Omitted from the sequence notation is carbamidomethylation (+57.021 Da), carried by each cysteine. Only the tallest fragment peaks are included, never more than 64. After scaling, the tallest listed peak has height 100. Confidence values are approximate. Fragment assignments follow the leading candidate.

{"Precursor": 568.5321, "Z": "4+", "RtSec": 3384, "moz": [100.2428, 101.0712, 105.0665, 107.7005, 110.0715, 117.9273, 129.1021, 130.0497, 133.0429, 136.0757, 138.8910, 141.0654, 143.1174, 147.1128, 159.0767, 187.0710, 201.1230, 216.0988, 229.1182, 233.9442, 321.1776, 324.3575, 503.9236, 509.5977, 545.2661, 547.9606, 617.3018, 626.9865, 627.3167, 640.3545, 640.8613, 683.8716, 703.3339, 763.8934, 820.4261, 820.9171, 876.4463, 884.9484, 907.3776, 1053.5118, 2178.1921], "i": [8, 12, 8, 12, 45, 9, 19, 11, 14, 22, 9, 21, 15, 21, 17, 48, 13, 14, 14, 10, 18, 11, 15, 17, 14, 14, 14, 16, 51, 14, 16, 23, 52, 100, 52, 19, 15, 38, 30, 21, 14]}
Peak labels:
m/z 147.1128: y1
m/z 321.1776: y3
m/z 545.2661: y5
m/z 703.3339: y7
m/z 640.3545: y12^2
m/z 683.8716: y13^2
m/z 763.8934: y14^2
m/z 509.5977: y14^3
m/z 820.4261: y15^2
m/z 884.9484: y16^2
m/z 187.0710: b2
m/z 129.1021: y1-H2O
m/z 876.4463: y16-NH3^2
m/z 159.0767: a2
m/z 201.1230: internal-IS
m/z 216.0988: internal-SQ
m/z 101.0712: imm Q
m/z 110.0715: imm H
m/z 133.0429: imm C(cam)
m/z 640.8613: y12^2 iso1
Shortlist:
- ADTSQEICSPRLPISASHSSK | near certain
Modified residues: only the fixed ones
Precursor error: +1.4 ppm
Matched intensity: 62%
Bond coverage: 10 of 20
Protein: Nuclear pore complex protein Nup98-Nup96 (NUP98, P52948)
Residues: 1020-1040
Protein's organism: Homo sapiens
Observed mass: 2270.099 Da
Order not fixed by the main ion series: A1-D2, T3-Q5, P10-I14, S15-A16, S17-H18

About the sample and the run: The sample was prepared from Homo sapiens. Sample conditions: method: Q Exactive, LC-MS/MS. Proteins were subjected to digestion with trypsin. The technique used to fragment the peptides was HCD.